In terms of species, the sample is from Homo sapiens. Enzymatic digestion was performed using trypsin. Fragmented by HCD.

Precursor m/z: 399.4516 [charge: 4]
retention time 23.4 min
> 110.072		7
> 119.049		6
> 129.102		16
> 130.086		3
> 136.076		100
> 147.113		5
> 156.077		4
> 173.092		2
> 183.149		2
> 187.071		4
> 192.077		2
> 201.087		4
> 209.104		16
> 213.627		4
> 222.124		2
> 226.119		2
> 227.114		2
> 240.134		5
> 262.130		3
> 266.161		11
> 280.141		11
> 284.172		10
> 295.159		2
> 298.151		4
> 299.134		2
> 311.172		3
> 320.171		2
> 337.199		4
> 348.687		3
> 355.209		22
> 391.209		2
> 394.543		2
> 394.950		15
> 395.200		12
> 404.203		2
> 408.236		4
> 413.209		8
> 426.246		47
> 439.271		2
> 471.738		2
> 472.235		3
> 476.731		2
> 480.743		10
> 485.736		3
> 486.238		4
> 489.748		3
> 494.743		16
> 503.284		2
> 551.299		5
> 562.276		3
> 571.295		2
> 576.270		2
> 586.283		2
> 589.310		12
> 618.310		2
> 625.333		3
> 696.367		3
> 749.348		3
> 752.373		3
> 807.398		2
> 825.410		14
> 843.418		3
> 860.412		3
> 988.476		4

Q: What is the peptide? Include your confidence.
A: EKAKADAEYYAAHK (high)

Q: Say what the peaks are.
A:
147.113 y1 +K
284.172 y2 +H
355.209 y3 +A
426.246 y4 +A
213.627 y4++
589.310 y5 +Y
295.159 y5++
752.373 y6 +Y
476.731 y8++ +AE
843.418 b8
129.102 y1-H2O
130.086 y1-NH3
266.161 y2-H2O
337.199 y3-H2O
408.236 y4-H2O
240.134 b2-H2O
311.172 b3-H2O
439.271 b4-H2O
625.333 b6-H2O
696.367 b7-H2O
348.687 b7-H2O++
825.410 b8-H2O
413.209 b8-H2O++
988.476 b9-H2O
494.743 b9-H2O++
576.270 b10-H2O++
394.950 precursor-H2O++++
395.200 precursor-NH3++++
173.092 internal-AE-CO
187.071 internal-AD
201.087 internal-AE
209.104 internal-AH
280.141 internal-AAH
110.072 H immonium
136.076 Y immonium

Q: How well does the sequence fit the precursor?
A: Using the theoretical m/z of 399.4520, one obtains an error of -0.9 ppm.

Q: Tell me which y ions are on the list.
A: y1, y2, y3, y4, y5, y6 and y8.

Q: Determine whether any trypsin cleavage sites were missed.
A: Yes; the enzyme missed 2, after K2 and K4.